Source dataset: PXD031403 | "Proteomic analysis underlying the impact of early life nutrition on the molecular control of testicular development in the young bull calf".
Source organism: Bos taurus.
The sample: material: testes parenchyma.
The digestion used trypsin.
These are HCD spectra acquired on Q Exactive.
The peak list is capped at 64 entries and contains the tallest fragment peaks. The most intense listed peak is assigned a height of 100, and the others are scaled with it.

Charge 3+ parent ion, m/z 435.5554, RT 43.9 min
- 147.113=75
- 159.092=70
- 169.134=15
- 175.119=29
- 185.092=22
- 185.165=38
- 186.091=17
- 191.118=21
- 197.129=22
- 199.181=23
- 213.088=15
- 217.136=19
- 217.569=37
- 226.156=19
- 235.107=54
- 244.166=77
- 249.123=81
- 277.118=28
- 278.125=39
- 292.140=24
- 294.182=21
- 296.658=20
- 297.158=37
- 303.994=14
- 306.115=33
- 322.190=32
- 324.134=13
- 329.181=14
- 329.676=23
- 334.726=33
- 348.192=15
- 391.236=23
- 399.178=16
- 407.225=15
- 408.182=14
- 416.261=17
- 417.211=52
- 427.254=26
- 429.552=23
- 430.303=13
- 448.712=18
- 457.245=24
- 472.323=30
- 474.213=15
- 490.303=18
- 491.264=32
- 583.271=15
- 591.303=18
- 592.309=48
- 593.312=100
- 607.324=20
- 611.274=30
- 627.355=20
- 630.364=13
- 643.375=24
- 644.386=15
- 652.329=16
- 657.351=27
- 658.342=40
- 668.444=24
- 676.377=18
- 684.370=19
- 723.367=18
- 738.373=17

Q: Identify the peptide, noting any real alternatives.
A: EGHPAHWVFPK - confident, 99%

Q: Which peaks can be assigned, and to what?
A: 147.113 is y1 | 159.092 is imm W | 226.156 is y2-H2O | 244.166 is y2 | 292.140 is int GHP | 306.115 is b3-H2O | 324.134 is b3 | 391.236 is y3 | 399.178 is b7-H2O²⁺ | 407.225 is y6²⁺ | 408.182 is b7²⁺ | 429.552 is parent-H2O³⁺ | 448.712 is b8-H2O²⁺ | 474.213 is b5-H2O | 490.303 is y4 | 491.264 is y8²⁺ | 591.303 is int PAHWV | 611.274 is b6-H2O | 676.377 is y5 | 738.373 is int PAHWVF

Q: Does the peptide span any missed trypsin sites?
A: No site was missed.

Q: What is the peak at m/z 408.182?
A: The identity of the m/z 408.182 peak is b7²⁺: the first 7 residues (EGHPAHW), charge 2+.